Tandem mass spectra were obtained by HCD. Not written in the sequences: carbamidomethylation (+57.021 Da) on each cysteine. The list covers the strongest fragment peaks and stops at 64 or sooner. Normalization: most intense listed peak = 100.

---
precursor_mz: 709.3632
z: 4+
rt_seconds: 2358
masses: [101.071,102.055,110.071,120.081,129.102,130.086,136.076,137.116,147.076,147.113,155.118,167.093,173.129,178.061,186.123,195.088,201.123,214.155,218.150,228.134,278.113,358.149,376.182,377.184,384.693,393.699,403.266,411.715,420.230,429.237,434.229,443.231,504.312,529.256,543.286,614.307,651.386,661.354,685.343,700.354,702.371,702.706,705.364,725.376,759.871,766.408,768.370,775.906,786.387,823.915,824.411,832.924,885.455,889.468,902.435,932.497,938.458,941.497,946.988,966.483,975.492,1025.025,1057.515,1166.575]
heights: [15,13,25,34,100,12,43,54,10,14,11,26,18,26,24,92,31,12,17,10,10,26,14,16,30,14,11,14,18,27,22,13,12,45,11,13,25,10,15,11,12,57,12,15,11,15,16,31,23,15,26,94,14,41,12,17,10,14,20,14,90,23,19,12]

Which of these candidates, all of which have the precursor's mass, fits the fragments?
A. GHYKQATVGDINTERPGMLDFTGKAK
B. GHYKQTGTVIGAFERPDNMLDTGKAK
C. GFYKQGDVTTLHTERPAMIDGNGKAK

Result: A, GHYKQATVGDINTERPGMLDFTGKAK.

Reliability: 99%
Marked peaks: 101.07 is imm. Q, 102.06 is imm. E, 110.07 is imm. H, 120.08 is imm. F, 129.10 is y(1)-18, 130.09 is y(1)-17, 136.08 is imm. Y, 147.11 is y(1), 167.09 is a(2), 186.12 is internal GK, 195.09 is b(2), 201.12 is y(2)-17, 218.15 is y(2), 228.13 is internal IN, 358.15 is b(3), 384.69 is b(7)-18^2, 393.70 is b(7)^2, 403.27 is y(4), 434.23 is b(8)-18^2, 443.23 is b(8)^2, 504.31 is y(5), 529.26 is b(10)^2, 614.31 is b(5), 651.39 is y(6), 685.34 is b(6), 725.38 is y(13)^2, 766.41 is y(7), 768.37 is b(7)-18, 775.91 is y(14)^2, 786.39 is b(7), 823.92 is y(15)-18^2, 824.41 is y(15)-17^2, 832.92 is y(15)^2, 885.46 is b(8), 889.47 is y(16)^2, 938.46 is y(17)-17^2, 946.99 is y(17)^2, 966.48 is y(18)-18^2, 975.49 is y(18)^2, 1025.03 is y(19)^2, 1057.52 is b(10), 1166.58 is y(22)-17^2